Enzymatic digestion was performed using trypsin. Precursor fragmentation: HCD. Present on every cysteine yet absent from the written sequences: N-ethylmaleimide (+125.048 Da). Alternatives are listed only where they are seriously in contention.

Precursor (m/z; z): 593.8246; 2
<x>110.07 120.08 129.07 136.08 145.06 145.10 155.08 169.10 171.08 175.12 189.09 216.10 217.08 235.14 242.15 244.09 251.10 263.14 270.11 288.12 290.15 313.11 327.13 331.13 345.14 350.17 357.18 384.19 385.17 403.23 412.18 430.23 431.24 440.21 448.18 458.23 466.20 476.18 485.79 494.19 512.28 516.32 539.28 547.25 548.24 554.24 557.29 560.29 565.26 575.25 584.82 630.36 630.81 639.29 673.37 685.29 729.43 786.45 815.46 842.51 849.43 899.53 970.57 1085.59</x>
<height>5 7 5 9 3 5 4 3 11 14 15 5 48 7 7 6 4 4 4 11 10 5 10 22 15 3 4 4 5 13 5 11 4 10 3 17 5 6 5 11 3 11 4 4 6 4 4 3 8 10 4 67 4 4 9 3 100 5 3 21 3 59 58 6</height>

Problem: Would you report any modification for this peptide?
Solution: No modification to report.

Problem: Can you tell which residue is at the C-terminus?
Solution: Arginine, written R.

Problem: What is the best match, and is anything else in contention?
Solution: TDAGLVNLLDR
Confidence in the match: 99%
Runners-up: none

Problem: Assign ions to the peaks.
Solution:
y1 175.12
y2 290.15
y3 403.23
y4 516.32
y5 630.36
y6 729.43
y7 842.51
y8 899.53
y9 970.57
y9++ 485.79
y10 1085.59
b2 217.08
b3 288.12
b4 345.14
b5 458.23
b6 557.29
b3-H2O 270.11
b4-H2O 327.13
b5-H2O 440.21
b6-H2O 539.28
a2 189.09
a5 430.23
prec-H2O++ 584.82
AG internal 129.07
AGL internal 242.15
DAG internal 244.09
DAGL internal 357.18

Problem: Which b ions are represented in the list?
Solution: b2, b3, b4, b5 and b6.

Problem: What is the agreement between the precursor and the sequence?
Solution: Calc. m/z 593.8250, error -0.6 ppm.

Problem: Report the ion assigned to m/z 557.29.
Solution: That's b6 at m/z 557.29, in other words the first 6 residues (TDAGLV), charge 1+.

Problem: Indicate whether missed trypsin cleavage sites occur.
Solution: None present.